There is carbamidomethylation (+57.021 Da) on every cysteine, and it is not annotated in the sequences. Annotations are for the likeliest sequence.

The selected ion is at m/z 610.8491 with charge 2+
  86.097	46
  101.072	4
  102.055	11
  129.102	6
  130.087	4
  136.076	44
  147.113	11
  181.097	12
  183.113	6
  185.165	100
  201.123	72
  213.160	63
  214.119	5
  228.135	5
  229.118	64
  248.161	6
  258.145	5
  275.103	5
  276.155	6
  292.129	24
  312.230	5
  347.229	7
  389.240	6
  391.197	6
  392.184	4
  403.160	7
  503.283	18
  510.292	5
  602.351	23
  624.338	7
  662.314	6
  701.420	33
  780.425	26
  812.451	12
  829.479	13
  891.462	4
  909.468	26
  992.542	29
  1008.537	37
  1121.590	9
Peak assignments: 147.113 -> y1 +K; 248.161 -> y2 +T; 347.229 -> y3 +V; 510.292 -> y4 +Y; 624.338 -> y5 +N; 780.425 -> y7 +GV; 909.468 -> y8 +E; 1008.537 -> y9 +V; 213.160 -> b2 +VI; 312.230 -> b3 +V; 129.102 -> y1-H2O; 130.087 -> y1-NH3; 891.462 -> y8-H2O; 185.165 -> a2; 183.113 -> internal VT-H2O; 201.123 -> internal VT; 214.119 -> internal VN; 86.097 -> L/I immonium; 102.055 -> E immonium; 136.076 -> Y immonium
ID: VIVEGVNYVTK (0.99)
Elemental formula: C56H93N13O17
Monoisotopic mass: 1219.6812 Da
Matched intensity: 63%
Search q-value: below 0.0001
Neutral mass: 1219.684 Da
Residues the ladder does not order: V1-I2, G5-V6
Apparently also in the isolation window: VEYQVVNLEK (2+), giving 229.118 -> b2; 276.155 -> y2; 389.240 -> y3; 392.184 -> b3; 503.283 -> y4; 602.351 -> y5; 701.420 -> y6; 829.479 -> y7; 992.542 -> y8; 1121.590 -> y9

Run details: Material from Microbacterium sp. was analysed. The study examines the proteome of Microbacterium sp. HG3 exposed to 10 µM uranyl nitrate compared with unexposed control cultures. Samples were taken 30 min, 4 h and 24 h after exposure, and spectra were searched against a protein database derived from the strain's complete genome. Experimental condition: strain: HG3. Enzyme used for proteolysis: trypsin. MS/MS acquired on Q Exactive HF.